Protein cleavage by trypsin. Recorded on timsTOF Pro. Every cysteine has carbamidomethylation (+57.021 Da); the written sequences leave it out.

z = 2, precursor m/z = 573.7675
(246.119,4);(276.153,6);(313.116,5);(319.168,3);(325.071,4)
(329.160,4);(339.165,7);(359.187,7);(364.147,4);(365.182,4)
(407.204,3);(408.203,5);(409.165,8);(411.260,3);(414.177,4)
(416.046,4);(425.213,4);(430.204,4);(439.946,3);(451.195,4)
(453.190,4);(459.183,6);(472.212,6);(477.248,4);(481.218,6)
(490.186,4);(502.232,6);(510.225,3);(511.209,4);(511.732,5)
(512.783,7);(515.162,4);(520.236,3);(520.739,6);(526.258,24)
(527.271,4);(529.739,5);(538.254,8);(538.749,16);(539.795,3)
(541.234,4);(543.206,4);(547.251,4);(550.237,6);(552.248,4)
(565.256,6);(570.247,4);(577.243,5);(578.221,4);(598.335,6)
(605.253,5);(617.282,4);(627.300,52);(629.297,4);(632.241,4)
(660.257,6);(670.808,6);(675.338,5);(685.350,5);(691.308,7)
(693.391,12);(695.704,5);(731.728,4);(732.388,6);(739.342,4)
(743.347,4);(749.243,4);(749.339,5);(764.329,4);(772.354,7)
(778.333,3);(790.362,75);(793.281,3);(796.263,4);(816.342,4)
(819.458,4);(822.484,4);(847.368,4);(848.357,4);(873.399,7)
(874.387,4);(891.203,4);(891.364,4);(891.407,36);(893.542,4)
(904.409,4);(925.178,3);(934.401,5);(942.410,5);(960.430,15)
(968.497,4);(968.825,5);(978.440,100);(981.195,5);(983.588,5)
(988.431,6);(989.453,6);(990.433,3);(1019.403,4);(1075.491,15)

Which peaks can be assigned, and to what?
526.26 = y(4), 627.30 = y(5) +T, 790.36 = y(6) +Y, 891.41 = y(7) +T, 978.44 = y(8) +S, 1075.49 = y(9) +P, 538.25 = y(9)²⁺, 520.24 = b(5), 772.35 = y(6)-H2O, 873.40 = y(7)-H2O, 874.39 = y(7)-NH3, 960.43 = y(8)-H2O, 481.22 = y(8)-NH3²⁺, 529.74 = y(9)-NH3²⁺, 339.17 = b(4)-H2O, 565.26 = precursor-NH3²⁺, 453.19 = int. STYT

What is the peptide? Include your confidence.
APSTYTYTSR (99%)